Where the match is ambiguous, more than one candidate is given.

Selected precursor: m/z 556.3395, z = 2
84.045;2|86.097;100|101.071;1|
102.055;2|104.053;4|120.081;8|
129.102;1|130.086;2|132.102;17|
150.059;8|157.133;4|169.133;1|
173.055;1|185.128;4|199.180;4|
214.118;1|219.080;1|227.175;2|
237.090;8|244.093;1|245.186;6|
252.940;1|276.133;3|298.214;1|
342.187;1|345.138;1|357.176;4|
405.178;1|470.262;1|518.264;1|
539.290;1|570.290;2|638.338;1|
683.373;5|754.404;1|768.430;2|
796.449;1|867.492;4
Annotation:
y1 +L	132.102
y2 +I	245.186
b3 +VGG	214.118
b6 +LNE	570.290
b7 +I	683.373
b8 +I	796.449
b9 +A	867.492
y2-18	227.175
y3-18	298.214
a2	129.102
int(IA-28)	157.133
int(IA)	185.128
int(NE)	244.093
int(LNE)	357.176
int(LNEI)	470.262
Imm-E-18	84.045
Imm-L/I	86.097
Imm-E	102.055
Ranking:
  VGGLNEIIAIL | 0.99
Error: -0.4 ppm; Matched intensity: 75%; Protein's organism: Nematostella vectensis; Termini: one end was not made by the enzyme; Stretches of unproven order: V1-G3, L4-E6

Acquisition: Source species: Nematostella vectensis. The protein sample was treated with trypsin for digestion. Spectra from Q Exactive. Peaks come from MaxQuant's processed lists, in which most multiply charged fragments are given as 1+.